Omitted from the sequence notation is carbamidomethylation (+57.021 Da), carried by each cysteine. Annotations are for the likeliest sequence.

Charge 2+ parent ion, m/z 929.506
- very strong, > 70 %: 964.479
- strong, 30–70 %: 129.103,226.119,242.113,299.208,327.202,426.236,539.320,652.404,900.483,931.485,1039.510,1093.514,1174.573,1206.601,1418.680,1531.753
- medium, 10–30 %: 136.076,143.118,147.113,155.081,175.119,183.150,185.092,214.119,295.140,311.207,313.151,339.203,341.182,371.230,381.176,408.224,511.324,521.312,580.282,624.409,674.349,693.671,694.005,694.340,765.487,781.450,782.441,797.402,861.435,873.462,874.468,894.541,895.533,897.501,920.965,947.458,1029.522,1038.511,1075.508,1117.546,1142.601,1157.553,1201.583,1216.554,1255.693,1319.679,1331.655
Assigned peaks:
147.113 y1 +K
580.282 y5
964.479 y9
1093.514 y10 +E
1206.601 y11 +L
1319.679 y12 +L
339.203 b4
426.236 b5 +S
539.320 b6 +L
652.404 b7 +L
765.487 b8 +L
894.541 b9 +E
129.103 y1-H2O
900.483 y9-CH4SO
947.458 y9-NH3
1029.522 y10-CH4SO
1075.508 y10-H2O
1142.601 y11-CH4SO
1255.693 y12-CH4SO
408.224 b5-H2O
521.312 b6-H2O
183.150 a2
311.207 a4
511.324 a6
624.409 a7
897.501 precursor-CH4SO^2
226.119 int. PGA
313.151 int. PGAS
First choice: LPGASLLLEPSSLTANM[Oxidation]K (confidence 90%)
Modifications: oxidation on M17; Elemental formula: C81H140N20O27S; Monoisotopic mass: 1856.9918 Da; Cleavages seen: 8 of 17; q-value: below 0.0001; Neutral mass: 1856.997 Da; Order taken from the database: L1-A4, P10-L13, T14-M17

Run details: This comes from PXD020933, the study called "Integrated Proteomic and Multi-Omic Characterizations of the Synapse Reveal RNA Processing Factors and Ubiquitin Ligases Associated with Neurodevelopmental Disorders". Organisms in this study: Homo sapiens and Mus musculus. Sample details: strain: hiPSC-derived induced neurons; material: induced neurons; time: 3 weeks; extract: postsynaptic density fraction. Protease used: trypsin. Fragmentation: HCD; instrument: Q Exactive.